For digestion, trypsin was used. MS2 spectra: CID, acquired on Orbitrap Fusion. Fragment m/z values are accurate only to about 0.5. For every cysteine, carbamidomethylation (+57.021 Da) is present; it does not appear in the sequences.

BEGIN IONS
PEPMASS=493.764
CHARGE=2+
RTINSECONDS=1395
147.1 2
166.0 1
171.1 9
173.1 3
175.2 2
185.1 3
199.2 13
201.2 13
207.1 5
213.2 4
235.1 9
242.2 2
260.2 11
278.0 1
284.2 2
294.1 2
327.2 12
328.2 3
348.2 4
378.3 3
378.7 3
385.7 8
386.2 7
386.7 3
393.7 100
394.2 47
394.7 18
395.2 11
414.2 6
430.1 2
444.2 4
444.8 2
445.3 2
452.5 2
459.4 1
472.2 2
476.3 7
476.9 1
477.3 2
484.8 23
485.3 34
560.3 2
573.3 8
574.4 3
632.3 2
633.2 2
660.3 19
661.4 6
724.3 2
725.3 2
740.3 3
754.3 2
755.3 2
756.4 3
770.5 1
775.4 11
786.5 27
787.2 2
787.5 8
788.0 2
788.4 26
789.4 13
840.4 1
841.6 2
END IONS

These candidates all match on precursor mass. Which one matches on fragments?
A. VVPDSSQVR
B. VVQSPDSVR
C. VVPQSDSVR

Select B (VVQSPDSVR). Matched b and y ions per candidate: 5 for A, 10 for B and 6 for C.

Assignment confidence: very high, 99%
Identified fragments: 171.1 (a(2)), 175.2 (y(1)), 199.2 (b(2)), 327.2 (b(3)), 414.2 (b(4)), 444.2 (y(8)++), 476.3 (y(4)), 484.8 (precursor-H2O++), 573.3 (y(5)), 574.4 (y(5) M+1), 660.3 (y(6)), 661.4 (y(6) M+1), 788.4 (y(7)), 789.4 (y(7) M+1)